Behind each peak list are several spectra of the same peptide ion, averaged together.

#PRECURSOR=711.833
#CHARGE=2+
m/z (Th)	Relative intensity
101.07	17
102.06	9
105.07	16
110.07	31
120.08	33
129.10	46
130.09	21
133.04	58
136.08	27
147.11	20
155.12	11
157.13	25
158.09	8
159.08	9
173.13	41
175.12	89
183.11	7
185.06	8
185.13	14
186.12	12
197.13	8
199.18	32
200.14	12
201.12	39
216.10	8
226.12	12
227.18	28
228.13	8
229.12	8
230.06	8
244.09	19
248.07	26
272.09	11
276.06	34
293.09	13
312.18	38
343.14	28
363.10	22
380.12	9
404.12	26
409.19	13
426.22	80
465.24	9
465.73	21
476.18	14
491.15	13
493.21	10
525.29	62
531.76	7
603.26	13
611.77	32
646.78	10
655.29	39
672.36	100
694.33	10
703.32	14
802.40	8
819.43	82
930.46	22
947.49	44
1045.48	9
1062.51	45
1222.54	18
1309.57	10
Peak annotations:
- 101.07: imm. Q
- 110.07: imm. H
- 120.08: imm. F
- 133.04: imm. C(cam)
- 158.09: y1-NH3
- 173.13: a2
- 175.12: y1
- 183.11: b2-H2O
- 201.12: b2
- 216.10: DQ-CO internal
- 230.06: SC[+57.0215]-H2O internal
- 244.09: DQ internal
- 248.07: SC[+57.0215] internal
- 276.06: C[+57.0215]D internal
- 312.18: y2
- 343.14: b3-H2O
- 363.10: SC[+57.0215]D internal
- 404.12: C[+57.0215]DQ internal
- 409.19: y3-NH3
- 426.22: y3
- 465.73: y7-NH3++
- 476.18: b4
- 491.15: SC[+57.0215]DQ internal
- 525.29: y4
- 531.76: y8++
- 603.26: y9-NH3++
- 611.77: y9++
- 646.78: y10-NH3++
- 655.29: y10++
- 672.36: y5
- 703.32: p-NH3++
- 802.40: y6-NH3
- 819.43: y6
- 930.46: y7-NH3
- 947.49: y7
- 1045.48: y8-NH3
- 1062.51: y8
- 1222.54: y9
- 1309.57: y10
Peptide: LSC[+57.0215]DQFFVNHR, confident
Formula: C62H91N19O18S; Calculated mass: 1421.6510 Da; Intensity explained: 75%; Stretches of unproven order: none

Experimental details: Sampled organism(s): Escherichia coli. The peptide ions were fragmented by HCD.